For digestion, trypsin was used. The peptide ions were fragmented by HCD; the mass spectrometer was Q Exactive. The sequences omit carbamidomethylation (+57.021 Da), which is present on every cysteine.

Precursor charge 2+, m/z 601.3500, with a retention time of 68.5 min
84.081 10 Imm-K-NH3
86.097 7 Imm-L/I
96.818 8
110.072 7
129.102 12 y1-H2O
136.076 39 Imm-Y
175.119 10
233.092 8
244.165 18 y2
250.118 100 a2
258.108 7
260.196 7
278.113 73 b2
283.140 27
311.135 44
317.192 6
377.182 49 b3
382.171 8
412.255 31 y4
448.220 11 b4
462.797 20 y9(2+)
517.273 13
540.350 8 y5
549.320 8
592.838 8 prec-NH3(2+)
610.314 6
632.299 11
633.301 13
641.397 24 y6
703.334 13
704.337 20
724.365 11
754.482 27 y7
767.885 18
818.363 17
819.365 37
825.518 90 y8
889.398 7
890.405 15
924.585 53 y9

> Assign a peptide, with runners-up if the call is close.
NYVALTKPAPK - 99%

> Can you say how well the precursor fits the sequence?
The calculated value is m/z 601.3506, and the resulting error is -1.0 ppm.

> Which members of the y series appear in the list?
y2, y4, y5, y6, y7, y8 and y9.